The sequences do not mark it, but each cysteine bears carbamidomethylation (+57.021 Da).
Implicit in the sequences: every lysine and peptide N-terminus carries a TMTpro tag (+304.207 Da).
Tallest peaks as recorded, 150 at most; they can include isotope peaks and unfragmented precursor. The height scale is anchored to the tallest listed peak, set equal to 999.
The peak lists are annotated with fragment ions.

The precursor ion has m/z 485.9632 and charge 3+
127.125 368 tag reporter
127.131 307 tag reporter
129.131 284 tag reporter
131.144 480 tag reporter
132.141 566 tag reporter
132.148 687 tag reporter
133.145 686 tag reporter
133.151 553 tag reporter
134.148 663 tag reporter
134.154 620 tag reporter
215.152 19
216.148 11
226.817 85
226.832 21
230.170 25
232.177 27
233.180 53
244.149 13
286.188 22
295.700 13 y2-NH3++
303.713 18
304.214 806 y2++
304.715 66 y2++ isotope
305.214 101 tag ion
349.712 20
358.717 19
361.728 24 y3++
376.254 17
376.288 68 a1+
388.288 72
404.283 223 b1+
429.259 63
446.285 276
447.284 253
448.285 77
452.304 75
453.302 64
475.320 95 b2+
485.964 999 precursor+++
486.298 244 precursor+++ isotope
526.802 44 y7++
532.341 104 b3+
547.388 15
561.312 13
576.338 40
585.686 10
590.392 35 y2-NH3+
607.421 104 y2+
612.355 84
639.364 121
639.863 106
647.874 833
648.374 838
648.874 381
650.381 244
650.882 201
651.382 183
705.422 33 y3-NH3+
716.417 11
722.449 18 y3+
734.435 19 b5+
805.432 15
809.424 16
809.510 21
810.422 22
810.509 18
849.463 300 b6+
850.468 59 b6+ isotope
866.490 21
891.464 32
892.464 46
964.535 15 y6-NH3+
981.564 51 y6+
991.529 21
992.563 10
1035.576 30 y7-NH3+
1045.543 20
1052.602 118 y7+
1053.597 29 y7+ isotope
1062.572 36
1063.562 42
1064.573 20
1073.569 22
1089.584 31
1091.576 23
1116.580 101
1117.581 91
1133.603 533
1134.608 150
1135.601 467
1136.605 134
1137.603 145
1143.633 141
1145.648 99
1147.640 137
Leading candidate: VAGTTDKR
Conf.: 98%
Modified residues: only the fixed ones | Monoisotopic mass: 1454.8702 Da | Share of listed intensity explained: 57% | Backbone bonds with an ion: 5 of 7 | Stretches of unproven order: K7-R8

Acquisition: The proteins were cleaved with trypsin. The measurements were made on Orbitrap Fusion Lumos.